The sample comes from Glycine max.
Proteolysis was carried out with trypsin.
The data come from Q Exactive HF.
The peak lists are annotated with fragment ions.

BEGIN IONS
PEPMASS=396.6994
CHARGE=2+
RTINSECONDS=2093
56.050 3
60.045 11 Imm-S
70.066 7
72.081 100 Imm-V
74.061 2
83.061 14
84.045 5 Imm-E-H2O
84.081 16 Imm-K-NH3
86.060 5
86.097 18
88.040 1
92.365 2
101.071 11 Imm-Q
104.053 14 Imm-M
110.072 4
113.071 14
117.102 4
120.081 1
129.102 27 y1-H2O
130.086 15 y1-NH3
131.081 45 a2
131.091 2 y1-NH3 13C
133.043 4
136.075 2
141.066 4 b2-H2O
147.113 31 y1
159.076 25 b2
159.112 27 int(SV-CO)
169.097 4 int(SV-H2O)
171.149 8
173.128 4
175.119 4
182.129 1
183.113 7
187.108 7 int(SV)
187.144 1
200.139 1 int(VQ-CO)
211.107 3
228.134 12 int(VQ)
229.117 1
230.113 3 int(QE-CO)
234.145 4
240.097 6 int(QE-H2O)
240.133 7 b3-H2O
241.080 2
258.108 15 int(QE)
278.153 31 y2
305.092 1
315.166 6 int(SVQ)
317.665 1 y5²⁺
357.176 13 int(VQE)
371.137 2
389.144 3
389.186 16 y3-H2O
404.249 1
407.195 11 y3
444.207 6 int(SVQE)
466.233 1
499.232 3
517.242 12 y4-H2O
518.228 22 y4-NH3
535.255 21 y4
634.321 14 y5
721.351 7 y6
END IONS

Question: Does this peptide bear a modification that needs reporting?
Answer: No modification to report.

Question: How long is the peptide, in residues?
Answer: A total of 7 residues.

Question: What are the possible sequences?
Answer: ASVQEMK
How sure: 0.99

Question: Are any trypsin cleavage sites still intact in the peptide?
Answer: Missed sites: 0.

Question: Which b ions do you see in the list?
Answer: b2.

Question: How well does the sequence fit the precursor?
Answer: The error is -0.6 ppm relative to the theoretical m/z of 396.6996.

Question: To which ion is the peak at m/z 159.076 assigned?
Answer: That peak, m/z 159.076, is b2: the first 2 residues (AS), charge 1+.